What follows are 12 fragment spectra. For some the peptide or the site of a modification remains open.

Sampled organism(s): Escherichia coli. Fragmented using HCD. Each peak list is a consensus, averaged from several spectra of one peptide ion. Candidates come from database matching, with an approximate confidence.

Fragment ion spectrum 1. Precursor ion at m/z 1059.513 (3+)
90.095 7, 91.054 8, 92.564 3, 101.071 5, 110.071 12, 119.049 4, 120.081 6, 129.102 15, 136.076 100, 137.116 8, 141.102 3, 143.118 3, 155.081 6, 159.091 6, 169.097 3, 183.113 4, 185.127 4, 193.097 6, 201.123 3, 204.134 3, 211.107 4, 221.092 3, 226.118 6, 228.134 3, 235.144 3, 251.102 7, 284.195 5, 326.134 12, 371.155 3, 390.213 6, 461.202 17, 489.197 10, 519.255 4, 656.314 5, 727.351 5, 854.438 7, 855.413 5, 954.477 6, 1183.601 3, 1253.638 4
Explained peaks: 204.13 [y2 +GK]; 390.21 [y3 +W]; 519.26 [y4 +E]; 656.31 [y5 +H]; 727.35 [y6 +A]; 855.41 [y7 +Q]; 954.48 [y8 +V]; 1253.64 [y10 +WI]; 211.11 [b2 +Q(pyro)V]; 326.13 [b3 +D]; 489.20 [b4 +Y]; 129.10 [y1-H2O]; 193.10 [b2-H2O]; 183.11 [a2]; 461.20 [a4]; 155.08 [int. PG]; 228.13 [int. VQ]; 101.07 [imm. Q]; 110.07 [imm. H]; 136.08 [imm. Y]; 159.09 [imm. W]
Ranked matches:
- Q(pyro)VDYVPGTPCKPDQQNGIWIVQAHEWGK | probable

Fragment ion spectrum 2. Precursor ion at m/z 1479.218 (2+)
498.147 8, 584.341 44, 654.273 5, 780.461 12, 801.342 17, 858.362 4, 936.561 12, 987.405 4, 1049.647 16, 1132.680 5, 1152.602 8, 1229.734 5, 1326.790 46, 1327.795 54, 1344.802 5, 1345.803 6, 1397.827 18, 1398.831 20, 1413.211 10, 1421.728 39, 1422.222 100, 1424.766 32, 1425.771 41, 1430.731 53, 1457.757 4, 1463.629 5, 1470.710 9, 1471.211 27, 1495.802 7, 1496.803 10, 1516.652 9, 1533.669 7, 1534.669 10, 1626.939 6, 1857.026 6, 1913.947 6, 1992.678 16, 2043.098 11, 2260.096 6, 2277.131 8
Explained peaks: 584.34 [y6]; 780.46 [y8 +PV]; 936.56 [y9 +R]; 1049.65 [y10 +L]; 1424.77 [y13 +PPT(ph)]; 1495.80 [y14 +A]; 1533.67 [b14]; 1132.68 [y11-H3PO4]; 1229.73 [y12-H3PO4]; 1326.79 [y13-H3PO4]; 1397.83 [y14-H3PO4]; 654.27 [b6-NH3]; 801.34 [b7-NH3]; 858.36 [b8-NH3]; 987.41 [b9-NH3]; 1516.65 [b14-NH3]; 1470.71 [precursor-NH3 2+]; 1327.80 [y13-H3PO4 isotope]; 1398.83 [y14-H3PO4 isotope]; 1425.77 [y13 isotope]; 1471.21 [precursor-NH3 2+ isotope]; 1496.80 [y14 isotope]; 1534.67 [b14 isotope]
Ranked matches:
- QLAEDNFGETEEVAPPT(ph)LRPVPPVSGK | probable

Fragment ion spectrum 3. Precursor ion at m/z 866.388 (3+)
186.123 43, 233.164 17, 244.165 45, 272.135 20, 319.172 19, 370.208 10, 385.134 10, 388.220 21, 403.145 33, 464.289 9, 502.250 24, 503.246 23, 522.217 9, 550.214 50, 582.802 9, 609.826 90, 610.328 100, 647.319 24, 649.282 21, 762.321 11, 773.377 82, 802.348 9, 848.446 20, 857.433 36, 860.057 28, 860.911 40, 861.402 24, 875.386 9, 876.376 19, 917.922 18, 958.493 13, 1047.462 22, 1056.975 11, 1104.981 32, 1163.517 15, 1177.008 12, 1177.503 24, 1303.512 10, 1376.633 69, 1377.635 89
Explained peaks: 244.17 [y2 +PK]; 388.22 [y4 +GS]; 503.25 [y5 +N(deam)]; 762.32 [y8 +SGD]; 1163.52 [y23 2+]; 272.14 [b2 +RD]; 582.80 [b10 2+]; 647.32 [b11 2+ +E]; 860.91 [b16 2+]; 1177.50 [b23 2+]; 370.21 [y4-H2O]; 1104.98 [y22-H2O 2+]; 861.40 [b16 2+ isotope]
Ranked matches:
- RDVRPPAGWEEPGASN(deam)N(deam)SGDN(deam)GSPK | probable

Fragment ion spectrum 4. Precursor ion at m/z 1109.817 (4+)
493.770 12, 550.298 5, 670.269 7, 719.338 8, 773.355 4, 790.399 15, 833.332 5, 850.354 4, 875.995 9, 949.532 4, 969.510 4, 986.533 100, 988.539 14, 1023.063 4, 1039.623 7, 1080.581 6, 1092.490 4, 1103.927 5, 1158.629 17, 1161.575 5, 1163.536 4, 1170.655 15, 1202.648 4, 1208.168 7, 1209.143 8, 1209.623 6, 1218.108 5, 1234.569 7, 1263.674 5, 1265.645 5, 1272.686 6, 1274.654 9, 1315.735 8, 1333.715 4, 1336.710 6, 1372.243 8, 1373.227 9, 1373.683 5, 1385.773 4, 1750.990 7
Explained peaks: 790.40 [y9]; 986.53 [y11 +PV]; 493.77 [y11 2+]; 1170.66 [y13 +AI]; 1333.72 [y14 +Y]; 1158.63 [y36 3+]; 850.35 [b8]; 1092.49 [b10 +LE]; 1163.54 [b11 +A]; 1234.57 [b12 +A]; 1161.58 [b23 2+]; 1218.11 [b24 2+ +I]; 1274.65 [b25 2+ +L]; 969.51 [y11-NH3]; 1315.74 [y14-H2O]; 670.27 [b7-NH3]; 833.33 [b8-NH3]; 1265.65 [b25-H2O 2+]
Ranked matches:
- QVSGDEAYLEAAPLAELHAPAGMILPVTSGNYAIPVTNGSGAVGK | probable

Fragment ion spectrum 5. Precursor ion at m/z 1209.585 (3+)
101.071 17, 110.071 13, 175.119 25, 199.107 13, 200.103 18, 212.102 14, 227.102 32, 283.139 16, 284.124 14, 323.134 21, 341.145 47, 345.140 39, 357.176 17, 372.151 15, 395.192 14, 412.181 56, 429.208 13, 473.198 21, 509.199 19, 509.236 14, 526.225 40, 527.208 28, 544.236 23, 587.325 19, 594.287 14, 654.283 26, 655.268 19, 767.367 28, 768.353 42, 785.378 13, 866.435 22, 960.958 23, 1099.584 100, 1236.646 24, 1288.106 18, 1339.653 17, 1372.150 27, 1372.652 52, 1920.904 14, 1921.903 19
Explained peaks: 175.12 [y1 +R]; 587.33 [y5]; 1099.58 [y10]; 1236.65 [y11 +H]; 1339.65 [y12 +C]; 1920.90 [y17]; 960.96 [y17 2+]; 1288.11 [y24 2+]; 1372.15 [y26 2+ +PA]; 200.10 [b2 +QA]; 429.21 [b5 +TGA]; 544.24 [b6 +D]; 785.38 [b8 +QL]; 283.14 [b3-H2O]; 284.12 [b3-NH3]; 341.15 [b4-NH3]; 412.18 [b5-NH3]; 526.23 [b6-H2O]; 527.21 [b6-NH3]; 654.28 [b7-H2O]; 655.27 [b7-NH3]; 767.37 [b8-H2O]; 768.35 [b8-NH3]; 866.44 [b9-H2O]; 101.07 [a1]; 199.11 [int. PE-CO]; 227.10 [int. PE]; 345.14 [int. TGAD]; 357.18 [int. DQL]; 372.15 [int. GADQ]; 395.19 [int. PAPE]; 110.07 [imm. H]; 1372.65 [y26 2+ isotope]; 1921.90 [y17 isotope]
Ranked matches:
- QATGADQLVPAPEAGATQPAEFHCHPSNTINALNR | probable

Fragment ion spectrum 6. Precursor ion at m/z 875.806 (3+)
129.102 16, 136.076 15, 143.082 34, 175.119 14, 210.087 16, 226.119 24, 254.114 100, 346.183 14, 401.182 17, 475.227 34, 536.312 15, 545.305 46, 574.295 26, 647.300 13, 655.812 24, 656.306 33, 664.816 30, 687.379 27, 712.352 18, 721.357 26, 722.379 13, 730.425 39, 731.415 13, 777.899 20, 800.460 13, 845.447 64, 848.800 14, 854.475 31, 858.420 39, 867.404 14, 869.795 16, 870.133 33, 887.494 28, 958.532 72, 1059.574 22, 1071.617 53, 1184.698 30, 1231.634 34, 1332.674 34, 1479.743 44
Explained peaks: 175.12 [y1 +R]; 545.31 [y5]; 730.43 [y7 +GK]; 845.45 [y8 +D]; 958.53 [y9 +I]; 1071.62 [y10 +L]; 536.31 [y10 2+]; 1184.70 [y11 +I]; 664.82 [b12 2+]; 721.36 [b13 2+ +L]; 777.90 [b14 2+ +I]; 655.81 [b12-H2O 2+]; 656.31 [b12-NH3 2+]; 712.35 [b13-H2O 2+]; 854.48 [precursor-CH4SO 3+]; 869.80 [precursor-H2O 3+]; 870.13 [precursor-NH3 3+]
Ranked matches:
- QIDIRGM(ox)GPENTLILIDGKPVSSR | probable

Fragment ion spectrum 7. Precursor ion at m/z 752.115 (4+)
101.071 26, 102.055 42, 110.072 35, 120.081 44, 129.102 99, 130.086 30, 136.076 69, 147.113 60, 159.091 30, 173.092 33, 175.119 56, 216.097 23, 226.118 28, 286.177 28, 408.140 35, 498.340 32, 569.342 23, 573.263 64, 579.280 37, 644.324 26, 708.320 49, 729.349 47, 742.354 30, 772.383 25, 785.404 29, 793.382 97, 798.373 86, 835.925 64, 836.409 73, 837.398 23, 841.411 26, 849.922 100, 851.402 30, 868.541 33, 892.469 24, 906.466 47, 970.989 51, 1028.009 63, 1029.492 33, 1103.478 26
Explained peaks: 147.11 [y1 +K]; 579.28 [y5]; 708.32 [y6 +E]; 569.34 [b5]; 785.40 [b7 +SE]; 729.35 [b13 2+]; 793.38 [b14 2+ +Q]; 849.92 [b15 2+ +L]; 906.47 [b16 2+ +L]; 970.99 [b17 2+ +E]; 129.10 [y1-H2O]; 130.09 [y1-NH3]; 644.32 [y6-CH4SO]; 841.41 [b15-NH3 2+]; 101.07 [imm. Q]; 102.06 [imm. E]
Ranked matches:
- RAVIESENSAERDQLLEN(deam)LQ(deam)EGM(ox)EVK | probable

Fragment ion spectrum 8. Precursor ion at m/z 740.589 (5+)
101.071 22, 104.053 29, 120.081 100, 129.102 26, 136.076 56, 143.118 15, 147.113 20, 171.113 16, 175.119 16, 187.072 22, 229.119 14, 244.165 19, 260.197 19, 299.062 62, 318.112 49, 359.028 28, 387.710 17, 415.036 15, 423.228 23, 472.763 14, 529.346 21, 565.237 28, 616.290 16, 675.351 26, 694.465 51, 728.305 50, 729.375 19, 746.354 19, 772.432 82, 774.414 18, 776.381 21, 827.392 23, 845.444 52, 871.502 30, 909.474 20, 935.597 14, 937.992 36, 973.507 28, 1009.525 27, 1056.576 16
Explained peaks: 175.12 [y1 +R]; 529.35 [y4 +LQI]; 772.43 [y7 +GAD]; 871.50 [y8 +V]; 1056.58 [y10 +NA]; 746.35 [b8]; 827.39 [b9-H2O]; 101.07 [a1]; 120.08 [imm. F]; 136.08 [imm. Y]
Ranked matches:
- QYGPAASAVILPQLTSQNVTFDNVQNAVGADLQIR | possible

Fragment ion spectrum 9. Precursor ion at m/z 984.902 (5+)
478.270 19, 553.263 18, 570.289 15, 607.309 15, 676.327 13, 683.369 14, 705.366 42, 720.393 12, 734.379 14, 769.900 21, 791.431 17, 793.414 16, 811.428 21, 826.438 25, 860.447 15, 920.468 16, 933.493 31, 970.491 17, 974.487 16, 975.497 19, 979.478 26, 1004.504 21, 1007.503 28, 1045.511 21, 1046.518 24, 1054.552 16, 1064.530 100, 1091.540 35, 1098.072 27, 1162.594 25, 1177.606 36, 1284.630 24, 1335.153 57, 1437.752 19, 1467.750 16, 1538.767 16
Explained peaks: 478.27 [y4]; 607.31 [y5 +E]; 720.39 [y6 +L]; 791.43 [y7 +A]; 920.47 [y8 +E]; 1007.50 [y9 +S]; 1064.53 [y10 +G]; 1177.61 [y11 +L]; 1437.75 [y13 +FL]; 826.44 [y15 2+ +TL]; 570.29 [b5]; 683.37 [b6 +L]; 811.43 [b7 +Q]; 974.49 [b8 +Y]; 1045.51 [b9 +A]; 1284.63 [b23 2+]; 1046.52 [y10-H2O]; 553.26 [b5-NH3]; 793.41 [b7-H2O]; 975.50 [b8 isotope]
Ranked matches:
- QIQEALQYAN(deam)QAQVTKPQIQQTGEDITQDTLFLLGSEALESMIK | probable

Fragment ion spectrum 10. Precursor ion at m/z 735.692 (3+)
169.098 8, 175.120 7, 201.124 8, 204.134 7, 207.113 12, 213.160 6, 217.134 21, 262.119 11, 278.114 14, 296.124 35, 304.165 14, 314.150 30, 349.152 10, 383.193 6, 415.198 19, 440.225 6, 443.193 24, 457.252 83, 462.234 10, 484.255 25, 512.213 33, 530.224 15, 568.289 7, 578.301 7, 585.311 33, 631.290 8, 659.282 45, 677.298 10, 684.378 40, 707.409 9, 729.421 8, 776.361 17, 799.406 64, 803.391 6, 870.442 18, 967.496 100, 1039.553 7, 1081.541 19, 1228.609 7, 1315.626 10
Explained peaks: 175.12 [y1 +R]; 457.25 [y4 +PNA]; 585.31 [y5 +Q]; 684.38 [y6 +V]; 799.41 [y7 +D]; 870.44 [y8 +A]; 967.50 [y9 +P]; 484.26 [y9 2+]; 296.12 [b3 +Q(pyro)SP]; 443.19 [b4 +F]; 530.22 [b5 +S]; 677.30 [b6 +F]; 776.36 [b7 +V]; 440.23 [y4-NH3]; 568.29 [y5-NH3]; 278.11 [b3-H2O]; 512.21 [b5-H2O]; 659.28 [b6-H2O]; 415.20 [a4]; 169.10 [int. PA]; 201.12 [int. LS]; 213.16 [int. VL]; 383.19 [int. PADV]; 578.30 [int. PFSFV]
Ranked matches:
- Q(pyro)SPFSFVLSFN(deam)PADVQPNAR | confident

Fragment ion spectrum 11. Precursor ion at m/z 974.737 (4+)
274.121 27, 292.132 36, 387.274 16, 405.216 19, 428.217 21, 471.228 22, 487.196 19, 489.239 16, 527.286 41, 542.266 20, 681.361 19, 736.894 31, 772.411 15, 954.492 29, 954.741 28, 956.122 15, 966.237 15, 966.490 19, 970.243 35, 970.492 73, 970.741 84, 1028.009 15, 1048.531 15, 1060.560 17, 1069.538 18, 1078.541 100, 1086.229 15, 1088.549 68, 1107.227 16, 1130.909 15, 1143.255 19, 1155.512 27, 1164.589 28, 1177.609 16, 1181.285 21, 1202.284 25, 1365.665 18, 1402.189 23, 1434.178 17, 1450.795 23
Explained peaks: 387.27 [y3 +VIR]; 1028.01 [y17 2+]; 956.12 [y23 3+]; 1069.54 [y26 3+ +NII]; 1107.23 [y27 3+ +L]; 1130.91 [y28 3+ +A]; 1164.59 [y29 3+ +T]; 1202.28 [y30 3+ +I]; 292.13 [b2 +QY]; 405.22 [b3 +I]; 274.12 [b2-H2O]; 489.24 [b4-NH3]; 970.24 [precursor-H2O 4+]; 970.49 [precursor-NH3 4+]; 542.27 [int. KYSY]; 970.74 [precursor-NH3 4+ isotope]
Ranked matches:
- QYITALNIIHYMHDKYSYEASLM(ox)ALHDRDVIR | probable
- QYITALNIIHYM(ox)HDKYSYEASLMALHDRDVIR | unlikely
The fragments leave the site open.

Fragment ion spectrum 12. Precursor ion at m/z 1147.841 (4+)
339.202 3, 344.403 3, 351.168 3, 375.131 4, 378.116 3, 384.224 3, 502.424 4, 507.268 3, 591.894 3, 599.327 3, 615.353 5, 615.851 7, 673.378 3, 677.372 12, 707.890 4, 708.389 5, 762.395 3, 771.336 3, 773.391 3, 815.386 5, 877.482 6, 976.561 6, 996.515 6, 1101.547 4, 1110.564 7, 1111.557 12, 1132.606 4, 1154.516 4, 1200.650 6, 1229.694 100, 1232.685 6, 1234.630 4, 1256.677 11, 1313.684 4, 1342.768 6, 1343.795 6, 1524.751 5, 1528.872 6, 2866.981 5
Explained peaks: 507.27 [y4]; 677.37 [y6 +GL]; 339.20 [y6 2+]; 877.48 [y8 +TV]; 976.56 [y9 +V]; 1229.69 [y12 +PGV]; 615.35 [y12 2+]; 1342.77 [y13 +I]; 1234.63 [y35 3+]; 384.22 [b4]; 1111.56 [b21 2+]; 1232.69 [y24-H2O 2+]; 773.39 [b15-H2O 2+]; 375.13 [int. MEN]; 615.85 [y12 2+ isotope]
Ranked matches:
- QGVVTDN(deam)GN(deam)VILDVHGMEILDPIAMENAINAIPGVVTVGLFANR | unlikely
- QGVVTDNGNVILDVHGMEILDPIAMEN(deam)AIN(deam)AIPGVVTVGLFANR | unlikely
- QGVVTDN(deam)GNVILDVHGMEILDPIAMENAIN(deam)AIPGVVTVGLFANR | unlikely
The fragments leave the site open.